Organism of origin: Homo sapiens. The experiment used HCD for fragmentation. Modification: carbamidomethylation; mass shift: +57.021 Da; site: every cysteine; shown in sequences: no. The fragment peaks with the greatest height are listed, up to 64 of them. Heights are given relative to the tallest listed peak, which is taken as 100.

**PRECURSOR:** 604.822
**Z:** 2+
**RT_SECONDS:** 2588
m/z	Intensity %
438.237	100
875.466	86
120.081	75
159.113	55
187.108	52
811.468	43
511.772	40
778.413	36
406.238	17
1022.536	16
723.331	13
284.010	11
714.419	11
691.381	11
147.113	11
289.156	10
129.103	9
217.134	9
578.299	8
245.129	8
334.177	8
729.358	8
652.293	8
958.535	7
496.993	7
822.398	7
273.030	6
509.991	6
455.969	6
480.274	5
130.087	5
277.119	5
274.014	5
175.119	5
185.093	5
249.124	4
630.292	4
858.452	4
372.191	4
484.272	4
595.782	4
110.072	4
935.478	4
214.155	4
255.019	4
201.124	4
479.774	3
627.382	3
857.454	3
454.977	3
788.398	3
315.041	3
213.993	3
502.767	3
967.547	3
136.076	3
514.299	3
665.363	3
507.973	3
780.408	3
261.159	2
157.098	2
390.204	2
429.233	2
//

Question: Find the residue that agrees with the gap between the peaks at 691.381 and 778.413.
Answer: A residue mass of 87.032, that of serine (S), matches the observed gap of 87.032.

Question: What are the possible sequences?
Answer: SVFPSLNM(ox)AVK (0.99)

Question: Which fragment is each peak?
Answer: y8(2+) 438.237, y8 875.466, immonium F 120.081, a2 159.113, b2 187.108, y8-CH4SO 811.468, y9(2+) 511.772, y7 778.413, y8-CH4SO(2+) 406.238, y9 1022.536, y7-CH4SO 714.419, y6 691.381, y1 147.113, y1-H2O 129.103, FP-CO internal 217.134, y5 578.299, FP internal 245.129, b3 334.177, y9-CH4SO 958.535, y1-NH3 130.087, PS internal 185.093, PSLNM(ox)A internal 630.292, SL internal 201.124, y9-CH4SO(2+) 479.774, y6-CH4SO 627.382, y8-H2O 857.454, y9-H2O(2+) 502.767, y5-CH4SO 514.299, PS-CO internal 157.098, y8-H2O(2+) 429.233

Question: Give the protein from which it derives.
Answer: Bridging integrator 3 (BIN3, Q9NQY0), residues 116 to 126.